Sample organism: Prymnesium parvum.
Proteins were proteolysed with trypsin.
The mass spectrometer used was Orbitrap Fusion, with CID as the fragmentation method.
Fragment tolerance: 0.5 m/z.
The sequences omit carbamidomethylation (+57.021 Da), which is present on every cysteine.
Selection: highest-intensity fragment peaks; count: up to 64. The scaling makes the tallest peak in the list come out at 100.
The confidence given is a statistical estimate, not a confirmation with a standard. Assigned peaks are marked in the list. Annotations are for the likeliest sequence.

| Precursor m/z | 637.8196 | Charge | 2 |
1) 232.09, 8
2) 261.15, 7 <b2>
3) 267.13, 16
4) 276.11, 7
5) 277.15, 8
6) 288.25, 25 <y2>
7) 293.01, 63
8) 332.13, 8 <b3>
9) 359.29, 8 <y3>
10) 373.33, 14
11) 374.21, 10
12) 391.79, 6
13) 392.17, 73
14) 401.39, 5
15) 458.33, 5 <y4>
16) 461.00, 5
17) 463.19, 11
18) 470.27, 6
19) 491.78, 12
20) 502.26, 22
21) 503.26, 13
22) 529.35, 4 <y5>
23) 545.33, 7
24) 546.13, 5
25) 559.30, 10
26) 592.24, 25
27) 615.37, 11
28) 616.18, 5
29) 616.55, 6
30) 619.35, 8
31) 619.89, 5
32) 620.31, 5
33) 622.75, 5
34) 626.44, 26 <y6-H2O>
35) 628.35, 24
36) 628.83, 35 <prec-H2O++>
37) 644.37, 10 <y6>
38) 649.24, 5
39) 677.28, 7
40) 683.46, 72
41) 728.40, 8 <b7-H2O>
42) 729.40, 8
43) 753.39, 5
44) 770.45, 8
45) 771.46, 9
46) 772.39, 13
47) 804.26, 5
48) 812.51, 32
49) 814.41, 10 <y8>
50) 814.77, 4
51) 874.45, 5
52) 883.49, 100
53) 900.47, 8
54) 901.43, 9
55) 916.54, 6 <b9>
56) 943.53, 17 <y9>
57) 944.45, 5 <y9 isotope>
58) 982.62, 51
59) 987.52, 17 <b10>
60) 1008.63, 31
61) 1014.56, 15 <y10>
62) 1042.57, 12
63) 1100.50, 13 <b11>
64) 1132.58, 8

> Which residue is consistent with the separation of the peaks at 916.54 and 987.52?
The spacing comes out at 70.98. That corresponds to alanine (A), residue mass 71.04.

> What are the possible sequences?
MEAEGLDAVAIR
Chance of being right: 99%

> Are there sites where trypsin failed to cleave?
Zero missed sites.

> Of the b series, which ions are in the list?
b2, b3, b9, b10 and b11.

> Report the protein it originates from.
UTP--glucose-1-phosphate uridylyltransferase (AB1Y20_019227, A0AB34JU16), residues 69 to 80.

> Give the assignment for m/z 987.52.
You are looking at b10 at m/z 987.52, which corresponds to the first 10 residues (MEAEGLDAVA), charge 1+.